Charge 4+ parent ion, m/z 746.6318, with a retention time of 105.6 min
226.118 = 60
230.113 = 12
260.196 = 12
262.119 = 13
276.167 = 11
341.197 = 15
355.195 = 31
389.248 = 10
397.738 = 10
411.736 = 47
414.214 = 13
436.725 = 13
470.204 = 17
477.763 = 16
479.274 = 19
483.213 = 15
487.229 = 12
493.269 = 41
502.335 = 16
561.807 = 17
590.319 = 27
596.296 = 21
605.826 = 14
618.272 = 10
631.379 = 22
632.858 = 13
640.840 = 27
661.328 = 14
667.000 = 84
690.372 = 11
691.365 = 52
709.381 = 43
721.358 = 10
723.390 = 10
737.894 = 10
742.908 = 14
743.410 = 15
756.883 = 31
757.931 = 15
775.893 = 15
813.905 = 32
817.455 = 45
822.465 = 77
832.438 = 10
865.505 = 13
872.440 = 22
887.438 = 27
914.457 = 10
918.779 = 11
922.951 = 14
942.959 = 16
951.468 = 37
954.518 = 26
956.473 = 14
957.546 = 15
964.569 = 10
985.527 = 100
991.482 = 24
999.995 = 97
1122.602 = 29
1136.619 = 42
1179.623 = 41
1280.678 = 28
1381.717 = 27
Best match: KGC(cam)HLLLYPGAFNMTTGPAHWELLTR
Confidence in the match: 99%
Modified residues: carbamidomethylation on C3 | Elemental formula: C136H207N37O35S2 | Calculated mass: 2982.4997 Da | Intensity explained: 77% | Backbone bonds with an ion: 20 of 25 | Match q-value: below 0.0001 | Observed mass: 2982.498 Da | Residues whose order the peaks leave open: K1-H4, P18-A19, T25-R26
Peaks accounted for:
- 276.167: y2
- 389.248: y3
- 502.335: y4
- 631.379: y5
- 817.455: y6
- 954.518: y7
- 477.763: y7^2+
- 1122.602: y9
- 561.807: y9^2+
- 1179.623: y10
- 590.319: y10^2+
- 1280.678: y11
- 640.840: y11^2+
- 1381.717: y12
- 691.365: y12^2+
- 756.883: y13^2+
- 813.905: y14^2+
- 887.438: y15^2+
- 922.951: y16^2+
- 951.468: y17^2+
- 999.995: y18^2+
- 667.000: y18^3+
- 721.358: y19^3+
- 483.213: b4
- 596.296: b5
- 709.381: b6
- 355.195: b6^2+
- 822.465: b7
- 411.736: b7^2+
- 985.527: b8
- 493.269: b8^2+
- 605.826: b11^2+
- 914.457: y16-NH3^2+
- 942.959: y17-NH3^2+
- 991.482: y18-NH3^2+
- 226.118: int. PGA
- 262.119: int. FN
- 487.229: int. PGAFN
- 618.272: int. PGAFNM

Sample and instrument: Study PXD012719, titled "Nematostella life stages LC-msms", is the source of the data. Sample from Nematostella vectensis. The proteins underwent trypsin digestion. Acquisition details: instrument Q Exactive, fragmentation HCD.